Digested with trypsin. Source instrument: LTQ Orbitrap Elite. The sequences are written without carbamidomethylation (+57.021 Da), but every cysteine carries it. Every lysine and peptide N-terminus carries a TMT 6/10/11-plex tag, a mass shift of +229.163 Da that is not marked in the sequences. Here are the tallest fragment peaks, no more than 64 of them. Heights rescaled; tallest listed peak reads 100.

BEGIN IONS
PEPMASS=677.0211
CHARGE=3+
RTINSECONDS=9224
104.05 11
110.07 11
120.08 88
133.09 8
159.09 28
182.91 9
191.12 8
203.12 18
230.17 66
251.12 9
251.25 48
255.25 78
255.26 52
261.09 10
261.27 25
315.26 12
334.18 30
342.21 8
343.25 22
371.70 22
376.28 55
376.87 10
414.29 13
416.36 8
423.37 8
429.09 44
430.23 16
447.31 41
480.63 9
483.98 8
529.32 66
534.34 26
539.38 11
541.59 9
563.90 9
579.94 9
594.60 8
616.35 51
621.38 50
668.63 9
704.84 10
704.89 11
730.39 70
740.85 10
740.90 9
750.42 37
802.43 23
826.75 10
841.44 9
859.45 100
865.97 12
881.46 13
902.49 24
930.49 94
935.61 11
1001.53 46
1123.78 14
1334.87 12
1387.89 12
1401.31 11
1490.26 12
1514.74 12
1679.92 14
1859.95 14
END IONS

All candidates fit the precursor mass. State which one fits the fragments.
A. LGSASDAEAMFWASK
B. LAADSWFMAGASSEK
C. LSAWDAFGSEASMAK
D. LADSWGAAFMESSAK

Candidate D. Matched b and y ions: 3 for A, 4 for B, 4 for C and 14 for D.

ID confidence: near certain
Fragment matches: 104.05 -> immonium M | 120.08 -> immonium F | 159.09 -> immonium W | 230.17 -> tag ion | 261.09 -> ME internal | 315.26 -> a(1) | 343.25 -> b(1) | 376.28 -> y(1) | 414.29 -> b(2) | 447.31 -> y(2) | 529.32 -> b(3) | 534.34 -> y(3) | 616.35 -> b(4) | 621.38 -> y(4) | 750.42 -> y(5) | 802.43 -> b(5) | 841.44 -> b(6)-18 | 859.45 -> b(6) | 881.46 -> y(6) | 902.49 -> a(7) | 930.49 -> b(7) | 1001.53 -> b(8)